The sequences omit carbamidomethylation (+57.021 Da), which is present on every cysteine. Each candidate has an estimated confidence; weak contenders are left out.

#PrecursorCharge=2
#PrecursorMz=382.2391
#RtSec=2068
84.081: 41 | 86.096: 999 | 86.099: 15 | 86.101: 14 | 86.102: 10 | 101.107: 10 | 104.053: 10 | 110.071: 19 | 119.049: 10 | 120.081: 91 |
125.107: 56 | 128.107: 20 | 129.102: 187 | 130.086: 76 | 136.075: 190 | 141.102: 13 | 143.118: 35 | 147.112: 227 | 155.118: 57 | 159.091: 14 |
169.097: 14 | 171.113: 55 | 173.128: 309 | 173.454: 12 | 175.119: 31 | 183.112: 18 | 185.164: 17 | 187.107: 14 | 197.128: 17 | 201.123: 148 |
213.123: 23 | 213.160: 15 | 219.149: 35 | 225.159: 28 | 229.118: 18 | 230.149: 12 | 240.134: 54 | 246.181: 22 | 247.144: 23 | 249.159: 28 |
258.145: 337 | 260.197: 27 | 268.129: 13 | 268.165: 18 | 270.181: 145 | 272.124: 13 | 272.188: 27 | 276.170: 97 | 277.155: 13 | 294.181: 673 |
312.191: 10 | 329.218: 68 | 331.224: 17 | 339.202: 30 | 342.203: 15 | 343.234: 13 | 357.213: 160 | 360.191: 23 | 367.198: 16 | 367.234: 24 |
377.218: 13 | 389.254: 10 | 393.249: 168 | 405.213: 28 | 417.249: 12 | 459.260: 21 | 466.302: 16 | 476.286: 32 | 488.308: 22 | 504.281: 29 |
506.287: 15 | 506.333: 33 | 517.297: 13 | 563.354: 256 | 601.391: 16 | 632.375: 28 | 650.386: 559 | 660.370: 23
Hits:
1. IGFSVLK (low, 60%)
Peak annotations: imm. K-NH3 (84.081) | imm. L/I (86.096) | imm. K (101.107) | imm. F (120.081) | y1-H2O (129.102) | y1-NH3 (130.086) | a2 (143.118) | y1 (147.112) | b2 (171.113) | y2 (260.197) | a4 (377.218) | b4 (405.213) | a5 (476.286) | b5 (504.281) | y6-H2O (632.375) | y6 (650.386)

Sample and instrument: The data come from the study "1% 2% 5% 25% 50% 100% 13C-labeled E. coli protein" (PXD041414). Source species: Escherichia coli. Recorded for this sample: material: cells; medium: M9 minimal medium with glucose; extract: TCA-acetone protein extract, FASP tryptic digest; treatment: 13C-glucose labelling; dose: 5% 13C atom abundance. Cleaved with trypsin. These are HCD spectra acquired on Orbitrap Fusion.